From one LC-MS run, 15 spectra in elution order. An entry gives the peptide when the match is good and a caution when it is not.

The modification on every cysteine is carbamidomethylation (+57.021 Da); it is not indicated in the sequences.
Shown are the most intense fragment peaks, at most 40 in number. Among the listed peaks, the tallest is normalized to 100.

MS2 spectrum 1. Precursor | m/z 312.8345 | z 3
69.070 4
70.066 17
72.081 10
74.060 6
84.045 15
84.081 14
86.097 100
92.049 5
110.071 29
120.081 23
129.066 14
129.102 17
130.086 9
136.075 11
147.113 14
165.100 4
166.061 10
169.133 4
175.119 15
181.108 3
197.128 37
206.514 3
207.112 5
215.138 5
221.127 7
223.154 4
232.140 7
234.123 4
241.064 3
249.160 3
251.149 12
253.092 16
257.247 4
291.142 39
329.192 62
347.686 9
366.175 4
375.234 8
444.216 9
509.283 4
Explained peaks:
175.119 y(1) +R
232.140 y(2) +G
329.192 y(3) +P
165.100 y(3) 2+
444.216 y(4) +D
291.142 y(5) 2+ +H
347.686 y(6) 2+ +I
215.138 a(2)
223.154 int IH-CO
251.149 int IH
253.092 int HD
366.175 int IHD
70.066 imm. P
84.045 imm. E-H2O
86.097 imm. L/I
110.071 imm. H
Candidate: EIIHDPGR - 0.90
Monoisotopic mass: 935.4825 Da
Precursor error: -0.9 ppm
Bonds covered: 6 of 7

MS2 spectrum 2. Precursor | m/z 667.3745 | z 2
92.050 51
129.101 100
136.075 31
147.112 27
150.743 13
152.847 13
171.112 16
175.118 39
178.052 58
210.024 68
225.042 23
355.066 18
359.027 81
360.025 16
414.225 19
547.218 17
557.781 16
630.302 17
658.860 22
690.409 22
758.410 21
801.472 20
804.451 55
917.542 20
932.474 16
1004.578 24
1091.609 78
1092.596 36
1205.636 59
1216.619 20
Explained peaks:
175.118 y(1) +R
690.409 y(6)
804.451 y(7) +N
917.542 y(8) +I
1004.578 y(9) +S
1091.609 y(10) +S
1205.636 y(11) +N
658.860 precursor-NH3 2+
Candidate: KNSSINTTLTVR - 0.50 or KNSSINTTITVR - 0.50

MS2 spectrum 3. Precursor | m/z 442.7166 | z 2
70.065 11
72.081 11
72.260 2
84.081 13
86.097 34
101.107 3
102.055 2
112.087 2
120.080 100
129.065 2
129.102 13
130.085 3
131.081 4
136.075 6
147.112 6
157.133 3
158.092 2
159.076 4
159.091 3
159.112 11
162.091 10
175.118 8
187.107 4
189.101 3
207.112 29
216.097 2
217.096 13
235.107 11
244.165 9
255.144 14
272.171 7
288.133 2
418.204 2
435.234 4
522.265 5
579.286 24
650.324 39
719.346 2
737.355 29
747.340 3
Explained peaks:
175.118 y(1) +R
272.171 y(2) +P
435.234 y(3) +Y
522.265 y(4) +S
579.286 y(5) +G
650.324 y(6) +A
737.355 y(7) +S
235.107 b(2) +FS
158.092 y(1)-NH3
255.144 y(2)-NH3
418.204 y(3)-NH3
719.346 y(7)-H2O
217.096 b(2)-H2O
288.133 b(3)-H2O
207.112 a(2)
129.065 int AG
131.081 int SA-CO
159.076 int SA
216.097 int SAG
70.065 imm. P
112.087 imm. R-NH3
120.080 imm. F
136.075 imm. Y
Candidate: FSAGSYPR - 0.99
Monoisotopic mass: 883.4188 Da
Precursor error: -0.2 ppm
Bonds covered: 7 of 7
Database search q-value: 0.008

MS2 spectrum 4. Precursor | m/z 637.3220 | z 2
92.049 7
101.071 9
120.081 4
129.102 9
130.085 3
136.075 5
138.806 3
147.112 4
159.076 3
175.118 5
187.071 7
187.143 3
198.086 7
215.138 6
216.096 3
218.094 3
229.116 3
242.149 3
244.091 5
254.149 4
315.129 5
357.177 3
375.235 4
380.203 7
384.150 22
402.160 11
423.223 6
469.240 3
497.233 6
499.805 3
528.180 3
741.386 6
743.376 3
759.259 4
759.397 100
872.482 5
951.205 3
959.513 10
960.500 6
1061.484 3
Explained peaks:
175.118 y(1) +R
759.397 y(6)
380.203 y(6) 2+
872.482 y(7) +L
959.513 y(8) +S
187.071 b(2) +DA
315.129 b(3) +Q
402.160 b(4) +S
741.386 y(6)-H2O
384.150 b(4)-H2O
497.233 b(5)-H2O
159.076 a(2)
198.086 int QS-H2O
216.096 int QS
244.091 int EN
357.177 int LEN
101.071 imm. Q
Candidate: DAQSLENELVR - 0.85 or none of these - 0.15
Monoisotopic mass: 1272.6310 Da
Precursor error: -1.2 ppm
Bonds covered: 5 of 10
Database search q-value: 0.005

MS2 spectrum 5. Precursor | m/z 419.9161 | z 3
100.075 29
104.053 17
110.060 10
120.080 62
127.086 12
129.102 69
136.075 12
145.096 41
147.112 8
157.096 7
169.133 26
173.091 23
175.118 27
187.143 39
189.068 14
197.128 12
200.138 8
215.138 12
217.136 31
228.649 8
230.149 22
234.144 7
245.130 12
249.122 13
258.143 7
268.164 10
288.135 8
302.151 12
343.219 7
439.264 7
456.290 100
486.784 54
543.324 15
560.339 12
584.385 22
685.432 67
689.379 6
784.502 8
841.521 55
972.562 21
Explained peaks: nothing assigned
Candidate: no reliable match

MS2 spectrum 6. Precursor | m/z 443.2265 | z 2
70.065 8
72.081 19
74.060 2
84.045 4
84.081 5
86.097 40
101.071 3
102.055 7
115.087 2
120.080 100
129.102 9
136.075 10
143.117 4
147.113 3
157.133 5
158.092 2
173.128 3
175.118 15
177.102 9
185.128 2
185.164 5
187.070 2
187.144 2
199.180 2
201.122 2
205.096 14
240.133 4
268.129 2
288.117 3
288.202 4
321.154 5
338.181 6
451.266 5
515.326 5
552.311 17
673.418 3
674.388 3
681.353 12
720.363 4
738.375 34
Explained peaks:
175.118 y(1) +R
338.181 y(2) +Y
451.266 y(3) +L
552.311 y(4) +T
681.353 y(5) +E
738.375 y(6) +G
205.096 b(2) +FG
158.092 y(1)-NH3
321.154 y(2)-NH3
720.363 y(6)-H2O
177.102 a(2)
187.070 int GE
288.117 int GET
74.060 imm. T
84.045 imm. E-H2O
86.097 imm. L/I
102.055 imm. E
120.080 imm. F
136.075 imm. Y
Candidate: FGETLYR - 0.95
Monoisotopic mass: 884.4392 Da
Precursor error: -0.9 ppm
Bonds covered: 6 of 6
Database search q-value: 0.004

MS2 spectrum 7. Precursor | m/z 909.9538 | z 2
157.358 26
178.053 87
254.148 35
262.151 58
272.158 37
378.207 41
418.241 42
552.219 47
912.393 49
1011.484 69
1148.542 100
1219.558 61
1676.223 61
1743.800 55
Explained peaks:
262.151 y(2) +SR
912.393 y(7)
1011.484 y(8) +V
1148.542 y(9) +H
1219.558 y(10) +A
272.158 b(3) +GIT
254.148 b(3)-H2O
Candidate: GITINTAHVEYQTESR - 0.90
Monoisotopic mass: 1817.8908 Da
Precursor error: +1.2 ppm
Bonds covered: 6 of 15
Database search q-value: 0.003

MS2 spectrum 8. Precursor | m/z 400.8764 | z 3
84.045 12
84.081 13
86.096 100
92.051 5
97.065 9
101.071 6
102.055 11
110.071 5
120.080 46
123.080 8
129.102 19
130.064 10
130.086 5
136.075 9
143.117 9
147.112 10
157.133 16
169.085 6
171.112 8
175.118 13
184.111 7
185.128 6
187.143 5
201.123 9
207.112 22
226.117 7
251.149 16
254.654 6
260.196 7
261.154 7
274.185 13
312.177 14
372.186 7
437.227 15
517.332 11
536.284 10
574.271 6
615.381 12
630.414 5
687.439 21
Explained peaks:
147.112 y(1) +K
261.154 y(2) +N
536.284 y(4) +FQ
251.149 b(2) +LH
437.227 b(3) +W
129.102 y(1)-H2O
130.086 y(1)-NH3
372.186 y(3)-NH3
84.045 imm. E-H2O
84.081 imm. K-NH3
86.096 imm. L/I
101.071 imm. Q
102.055 imm. E
110.071 imm. H
120.080 imm. F
Candidate: LHWVEFQNK - 0.85 or none of these - 0.15
Monoisotopic mass: 1199.6087 Da
Precursor error: -1.1 ppm
Bonds covered: 5 of 8
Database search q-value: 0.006

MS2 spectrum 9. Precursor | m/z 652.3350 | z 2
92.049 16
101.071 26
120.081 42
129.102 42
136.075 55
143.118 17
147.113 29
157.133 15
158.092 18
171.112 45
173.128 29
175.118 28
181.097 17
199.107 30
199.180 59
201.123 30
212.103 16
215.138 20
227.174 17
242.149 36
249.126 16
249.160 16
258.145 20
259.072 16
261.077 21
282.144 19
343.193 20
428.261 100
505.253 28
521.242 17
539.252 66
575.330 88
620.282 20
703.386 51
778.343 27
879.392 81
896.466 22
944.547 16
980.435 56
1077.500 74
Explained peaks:
175.118 y(1) +R
505.253 y(4) +WSG
620.282 y(5) +D
778.343 y(7) +SA
879.392 y(8) +T
980.435 y(9) +T
1077.500 y(10) +P
539.252 y(10) 2+
227.174 b(2) +LL
158.092 y(1)-NH3
199.180 a(2)
Candidate: LLPTTSADWSGR - 0.98
Monoisotopic mass: 1302.6568 Da
Precursor error: -1.0 ppm
Bonds covered: 7 of 11
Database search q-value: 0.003

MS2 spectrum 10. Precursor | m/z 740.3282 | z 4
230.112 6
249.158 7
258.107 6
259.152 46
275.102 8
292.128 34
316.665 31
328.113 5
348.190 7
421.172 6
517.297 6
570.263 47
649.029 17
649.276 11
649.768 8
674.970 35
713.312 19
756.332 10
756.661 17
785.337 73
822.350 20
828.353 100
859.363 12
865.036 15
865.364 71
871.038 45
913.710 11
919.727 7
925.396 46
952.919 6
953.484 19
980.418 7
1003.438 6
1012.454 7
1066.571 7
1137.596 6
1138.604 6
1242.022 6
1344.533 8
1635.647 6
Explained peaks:
517.297 y(3) +WRR
259.152 y(3) 2+
316.665 y(4) 2+ +D
570.263 y(9) 2+
674.970 y(16) 3+
713.312 y(17) 3+ +D
756.332 y(18) 3+ +E
785.337 y(19) 3+ +S
1242.022 y(20) 2+ +E
828.353 y(20) 3+
871.038 y(21) 3+ +Q
925.396 y(22) 3+ +Y
348.190 b(3) +ALY
980.418 y(7)-NH3
952.919 y(15)-NH3 2+
1003.438 y(16)-NH3 2+
230.112 int AAS
258.107 int QE
292.128 int YQ
421.172 int YQE
756.661 y(18) 3+ iso1
Candidate: ALYQESEDTYYRANDAASYDDWRR - 0.90
Monoisotopic mass: 2957.2852 Da
Precursor error: -0.5 ppm
Bonds covered: 10 of 23
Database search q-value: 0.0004

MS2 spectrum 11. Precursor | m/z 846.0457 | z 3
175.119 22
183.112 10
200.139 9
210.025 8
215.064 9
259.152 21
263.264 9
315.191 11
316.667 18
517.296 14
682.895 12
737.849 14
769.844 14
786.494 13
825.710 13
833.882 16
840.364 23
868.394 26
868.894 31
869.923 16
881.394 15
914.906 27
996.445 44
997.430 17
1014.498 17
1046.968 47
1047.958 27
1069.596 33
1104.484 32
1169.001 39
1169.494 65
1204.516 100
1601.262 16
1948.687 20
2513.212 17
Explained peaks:
175.119 y(1) +R
517.296 y(3) +WR
259.152 y(3) 2+
316.667 y(4) 2+ +D
914.906 y(14) 2+
996.445 y(15) 2+ +Y
1046.968 y(16) 2+ +T
1104.484 y(17) 2+ +D
1169.001 y(18) 2+ +E
1204.516 y(19) 2+ +A
200.139 b(2) +KA
183.112 b(2)-NH3
769.844 b(13)-NH3 2+
840.364 precursor-NH3 3+
1169.494 y(18) 2+ iso1
Candidate: KAEDTYYQANNWAAYDDWRR - 0.90
Monoisotopic mass: 2535.1203 Da
Precursor error: -2.0 ppm
Bonds covered: 9 of 19
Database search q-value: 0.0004

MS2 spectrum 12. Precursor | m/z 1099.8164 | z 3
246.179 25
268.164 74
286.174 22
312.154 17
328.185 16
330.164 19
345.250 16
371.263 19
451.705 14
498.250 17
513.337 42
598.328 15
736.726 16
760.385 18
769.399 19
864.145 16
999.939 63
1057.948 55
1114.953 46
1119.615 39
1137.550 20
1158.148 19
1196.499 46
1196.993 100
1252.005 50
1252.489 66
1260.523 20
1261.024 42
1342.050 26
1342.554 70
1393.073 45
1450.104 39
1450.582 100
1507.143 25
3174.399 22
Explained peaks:
246.179 y(2) +VK
345.250 y(3) +V
513.337 y(5) +PA
1119.615 y(10)
999.939 y(18) 2+
1114.953 y(20) 2+ +DD
1196.499 y(21) 2+ +Y
1260.523 y(22) 2+ +Q
1342.050 y(23) 2+ +Y
1450.104 y(25) 2+ +DT
286.174 b(3) +VSV
1393.073 b(24) 2+
1252.005 y(22)-NH3 2+
268.164 b(3)-H2O
760.385 b(7)-H2O
312.154 int LDT-H2O
328.185 int VLD
330.164 int LDT
1196.993 y(21) 2+ iso1
1261.024 y(22) 2+ iso1
1342.554 y(23) 2+ iso1
Candidate: VSVLDTYQYDDGCESCGNDSFSREPAVVK - 0.90
Monoisotopic mass: 3296.4238 Da
Precursor error: +1.1 ppm
Bonds covered: 11 of 28
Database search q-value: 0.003

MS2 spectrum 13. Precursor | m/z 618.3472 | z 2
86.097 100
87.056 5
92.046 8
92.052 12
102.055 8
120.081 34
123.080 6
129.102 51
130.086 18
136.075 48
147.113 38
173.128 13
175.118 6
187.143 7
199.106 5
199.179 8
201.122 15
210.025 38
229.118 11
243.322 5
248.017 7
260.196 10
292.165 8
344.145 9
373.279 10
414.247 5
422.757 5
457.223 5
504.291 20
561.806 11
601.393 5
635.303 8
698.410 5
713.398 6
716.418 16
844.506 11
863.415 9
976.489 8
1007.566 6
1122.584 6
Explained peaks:
147.113 y(1) +K
260.196 y(2) +L
373.279 y(3) +L
601.393 y(5) +ID
716.418 y(6) +D
844.506 y(7) +K
422.757 y(7) 2+
1007.566 y(8) +Y
504.291 y(8) 2+
1122.584 y(9) +D
561.806 y(9) 2+
229.118 b(2) +ID
635.303 b(5) +YKD
863.415 b(7) +ID
976.489 b(8) +L
129.102 y(1)-H2O
130.086 y(1)-NH3
698.410 y(6)-H2O
414.247 y(7)-NH3 2+
201.122 a(2)
292.165 int YK
344.145 int DID
86.097 imm. L/I
136.075 imm. Y
Candidate: IDYKDIDLLK - 0.99
Monoisotopic mass: 1234.6809 Da
Precursor error: -0.9 ppm
Bonds covered: 8 of 9
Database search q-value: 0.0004

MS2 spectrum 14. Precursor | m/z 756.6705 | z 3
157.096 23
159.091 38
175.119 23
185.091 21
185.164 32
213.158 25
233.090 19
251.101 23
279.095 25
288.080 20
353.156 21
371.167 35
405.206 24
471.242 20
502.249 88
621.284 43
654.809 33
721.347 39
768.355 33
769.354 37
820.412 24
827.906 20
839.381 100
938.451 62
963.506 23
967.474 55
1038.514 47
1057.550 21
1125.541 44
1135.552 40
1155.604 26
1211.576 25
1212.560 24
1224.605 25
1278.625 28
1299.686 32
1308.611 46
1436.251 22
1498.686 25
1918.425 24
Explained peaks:
405.206 y(3) +EEK
502.249 y(4) +P
1278.625 y(11)
721.347 y(12) 2+ +Y
1498.686 y(13) +G
827.906 y(15) 2+ +GV
279.095 b(2) +YD
251.101 a(2)
Candidate: YDGDYGVGYFGTDIKDPEEK - 0.90
Monoisotopic mass: 2266.9906 Da
Precursor error: -0.4 ppm
Bonds covered: 7 of 19
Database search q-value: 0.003

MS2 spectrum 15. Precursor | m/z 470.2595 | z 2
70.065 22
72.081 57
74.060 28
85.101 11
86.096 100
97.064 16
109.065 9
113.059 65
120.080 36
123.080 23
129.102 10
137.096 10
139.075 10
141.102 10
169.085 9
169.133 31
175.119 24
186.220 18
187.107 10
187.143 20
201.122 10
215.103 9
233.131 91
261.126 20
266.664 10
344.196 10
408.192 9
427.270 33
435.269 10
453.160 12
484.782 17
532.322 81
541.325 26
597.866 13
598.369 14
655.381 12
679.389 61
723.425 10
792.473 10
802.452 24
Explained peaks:
175.119 y(1) +R
435.269 y(3) +FL
532.322 y(4) +P
266.664 y(4) 2+
679.389 y(5) +F
792.473 y(6) +I
261.126 b(2) +M[Oxidation]I
408.192 b(3) +F
344.196 b(3)-CH4SO
233.131 a(2)
70.065 imm. P
86.096 imm. L/I
120.080 imm. F
Candidate: M[Oxidation]IFPFLR - 0.40 or M[Oxidation]LFPFLR - 0.40 or none of these - 0.20

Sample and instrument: Sample conditions: organism: bacterioplankton community (unclassified bacteria); material: seawater, 0.2-3 µm filter fraction (free-living bacteria); setting: coastal North Sea, 1 m depth, spring phytoplankton bloom; time: sampling day 7; time of day: 9 pm (late); fraction: gel slice 19. Peptides were generated by digestion with trypsin. Acquisition details: instrument Q Exactive, fragmentation HCD.